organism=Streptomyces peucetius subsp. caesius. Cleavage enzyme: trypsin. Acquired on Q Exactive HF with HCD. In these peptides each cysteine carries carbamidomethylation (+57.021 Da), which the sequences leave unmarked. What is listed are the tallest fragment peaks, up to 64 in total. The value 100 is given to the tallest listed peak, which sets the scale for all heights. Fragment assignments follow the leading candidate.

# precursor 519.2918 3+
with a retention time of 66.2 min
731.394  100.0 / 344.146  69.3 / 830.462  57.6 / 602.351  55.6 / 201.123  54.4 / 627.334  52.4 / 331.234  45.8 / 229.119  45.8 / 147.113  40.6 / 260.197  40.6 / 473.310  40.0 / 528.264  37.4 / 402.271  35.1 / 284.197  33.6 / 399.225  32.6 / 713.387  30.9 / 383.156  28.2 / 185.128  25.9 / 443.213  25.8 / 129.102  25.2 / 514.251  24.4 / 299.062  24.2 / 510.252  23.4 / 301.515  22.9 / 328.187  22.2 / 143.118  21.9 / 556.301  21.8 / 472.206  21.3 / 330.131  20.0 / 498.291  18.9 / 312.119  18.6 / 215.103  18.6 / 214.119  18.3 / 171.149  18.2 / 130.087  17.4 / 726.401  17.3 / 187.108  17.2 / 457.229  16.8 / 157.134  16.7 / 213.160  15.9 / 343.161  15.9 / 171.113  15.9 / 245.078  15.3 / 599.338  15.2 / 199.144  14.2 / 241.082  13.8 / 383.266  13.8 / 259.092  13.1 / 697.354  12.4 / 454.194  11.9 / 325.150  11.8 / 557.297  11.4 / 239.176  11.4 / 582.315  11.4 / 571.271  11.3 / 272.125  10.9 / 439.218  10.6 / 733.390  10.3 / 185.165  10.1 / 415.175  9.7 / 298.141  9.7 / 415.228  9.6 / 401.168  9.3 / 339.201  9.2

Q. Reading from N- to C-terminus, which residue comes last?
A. K, lysine.

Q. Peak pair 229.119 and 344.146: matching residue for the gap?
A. Observed 115.027, residue mass 115.027, matched to aspartate (D).

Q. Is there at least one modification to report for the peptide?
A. No, none.

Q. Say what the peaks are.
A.
129.10 → y(1)-H2O
130.09 → y(1)-NH3
143.12 → internal AV-CO
147.11 → y(1)
157.13 → internal LA-CO
171.11 → internal AV
171.15 → internal VV-CO
185.13 → internal LA
185.17 → internal VL-CO
187.11 → internal DV-CO
199.14 → internal VV
201.12 → a(2)
213.16 → internal VL
214.12 → internal AAA
215.10 → internal DV
229.12 → b(2)
241.08 → internal EE-H2O
245.08 → internal ED
259.09 → internal EE
260.20 → y(2)
272.13 → internal EAA
284.20 → internal VLA
312.12 → internal EEA-H2O
328.19 → internal DVL
330.13 → internal EEA
331.23 → y(3)
343.16 → internal EAAA
344.15 → b(3)
383.27 → internal VLAV
399.23 → internal DVLA
401.17 → internal EEAA
402.27 → y(4)
443.21 → b(4)
457.23 → internal EDVL
473.31 → y(5)
556.30 → b(5)
599.34 → a(6)
602.35 → y(6)
627.33 → b(6)
713.39 → y(7)-H2O
726.40 → b(7)
731.39 → y(7)
830.46 → y(8)

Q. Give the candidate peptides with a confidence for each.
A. VEDVLAVVEEAAALK
Posterior probability: 99%

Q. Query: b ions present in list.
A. b2, b3, b4, b5, b6 and b7.

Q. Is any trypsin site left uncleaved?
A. It has none.

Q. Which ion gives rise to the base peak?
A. The ion y(7) gives the peak at m/z 731.394; it corresponds to the last 7 residues (EEAAALK), charge 1+.